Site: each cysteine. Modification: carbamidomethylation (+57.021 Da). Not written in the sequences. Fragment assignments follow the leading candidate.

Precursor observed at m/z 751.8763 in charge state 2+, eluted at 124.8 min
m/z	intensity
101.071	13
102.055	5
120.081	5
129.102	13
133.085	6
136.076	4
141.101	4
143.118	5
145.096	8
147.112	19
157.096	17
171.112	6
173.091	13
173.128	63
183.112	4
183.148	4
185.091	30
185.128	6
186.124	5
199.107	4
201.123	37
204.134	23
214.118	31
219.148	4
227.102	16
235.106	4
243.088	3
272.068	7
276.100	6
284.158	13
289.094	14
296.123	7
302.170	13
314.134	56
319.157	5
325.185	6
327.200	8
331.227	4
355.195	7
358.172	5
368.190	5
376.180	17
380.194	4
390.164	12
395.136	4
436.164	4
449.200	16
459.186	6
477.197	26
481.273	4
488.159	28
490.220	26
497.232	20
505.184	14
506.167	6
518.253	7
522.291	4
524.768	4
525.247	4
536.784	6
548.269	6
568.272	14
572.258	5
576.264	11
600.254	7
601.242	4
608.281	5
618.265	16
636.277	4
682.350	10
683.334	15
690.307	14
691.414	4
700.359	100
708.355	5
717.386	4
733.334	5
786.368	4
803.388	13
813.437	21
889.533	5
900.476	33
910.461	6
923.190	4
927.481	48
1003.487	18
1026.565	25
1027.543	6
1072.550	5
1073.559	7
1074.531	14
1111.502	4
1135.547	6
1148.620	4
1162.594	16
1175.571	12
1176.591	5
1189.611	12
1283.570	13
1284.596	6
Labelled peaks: 147.112 -> y1 +K, 204.134 -> y2 +G, 319.157 -> y3 +N[Deamidated], 376.180 -> y4 +G, 490.220 -> y5 +N, 700.359 -> y7 +PI, 813.437 -> y8 +L, 927.481 -> y9 +N, 1026.565 -> y10 +V, 1189.611 -> y11 +Y, 708.355 -> y13++ +PE, 185.091 -> b2 +SP, 314.134 -> b3 +E, 477.197 -> b4 +Y, 576.264 -> b5 +V, 690.307 -> b6 +N, 803.388 -> b7 +L, 129.102 -> y1-H2O, 186.124 -> y2-H2O, 358.172 -> y4-H2O, 683.334 -> y7-NH3, 910.461 -> y9-NH3, 296.123 -> b3-H2O, 459.186 -> b4-H2O, 786.368 -> b7-NH3, 157.096 -> a2, 449.200 -> a4, 548.269 -> a5, 199.107 -> internal-PE-CO, 214.118 -> internal-VN, 227.102 -> internal-PE, 325.185 -> internal-NLP, 327.200 -> internal-VNL, 390.164 -> internal-PEY, 497.232 -> internal-PINGN[Deamidated], 102.055 -> imm(E), 136.076 -> imm(Y)
Proposed peptide: SPEYVNLPINGN[Deamidated]GK (prob. 99%)
Modified residues: deamidation on N12 | Molecular formula: C66H103N17O23 | Calculated monoisotopic mass: 1501.7413 Da | Mass error: -2.1 ppm | Explained intensity: 53% | Cleavages seen: 12 of 13 | Protein match: Glutathione S-transferase P (GSTP1, P09211) | Species: Homo sapiens | Observed mass: 1501.738 Da | Order not shown by the fragments: P8-I9

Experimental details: Sample organism: Homo sapiens. Recorded for this sample: material: colorectal tissue, microdissected cells (FFPE); clinical group: normal mucosa. Fragmented by HCD.